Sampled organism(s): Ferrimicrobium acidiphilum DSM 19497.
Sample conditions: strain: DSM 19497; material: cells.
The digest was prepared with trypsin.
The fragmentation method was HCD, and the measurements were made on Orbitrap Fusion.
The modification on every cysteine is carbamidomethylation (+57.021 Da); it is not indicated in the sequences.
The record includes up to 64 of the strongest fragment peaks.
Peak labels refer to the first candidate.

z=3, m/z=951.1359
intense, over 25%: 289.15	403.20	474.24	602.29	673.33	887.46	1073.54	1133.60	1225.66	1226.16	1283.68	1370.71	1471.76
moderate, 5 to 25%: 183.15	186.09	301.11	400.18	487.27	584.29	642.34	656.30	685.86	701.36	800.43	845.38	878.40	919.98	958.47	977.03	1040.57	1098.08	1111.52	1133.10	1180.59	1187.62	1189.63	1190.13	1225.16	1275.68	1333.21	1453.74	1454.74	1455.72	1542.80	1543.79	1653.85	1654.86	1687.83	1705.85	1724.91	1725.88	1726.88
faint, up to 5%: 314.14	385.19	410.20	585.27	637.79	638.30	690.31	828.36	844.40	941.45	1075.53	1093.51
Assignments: y4 487.27; y6 +VD 701.36; y7 +V 800.43; y8 +S 887.46; y9 +W 1073.54; y11 +PI 1283.68; y11++ 642.34; y12 +S 1370.71; y12++ 685.86; y13 +T 1471.76; y14 +A 1542.80; y15 +Y 1705.85; b2 +(fo)-FL 289.15; b3 +N 403.20; b4 +A 474.24; b5 +Q 602.29; b6 +A 673.33; b8 +GD 845.38; b9 +L 958.47; y13-H2O 1453.74; y13-NH3 1454.74; y22-H2O++ 1180.59; b3-H2O 385.19; b6-NH3 656.30; b8-NH3 828.36; internal-NA 186.09; internal-NAQ 314.14; y14 isotope 1543.79
Putative peptide: (fo)-FLNAQAGDLSTYATSPIWSVVDGPWK [85%]
Modifications: formylation on the N-terminus | Formula: C132H191N31O40 | Protein match: Periplasmic oligopeptide-binding protein (oppA, A0A0D8FXN5) | Residues: 243-268 | Measured neutral mass: 2850.386 Da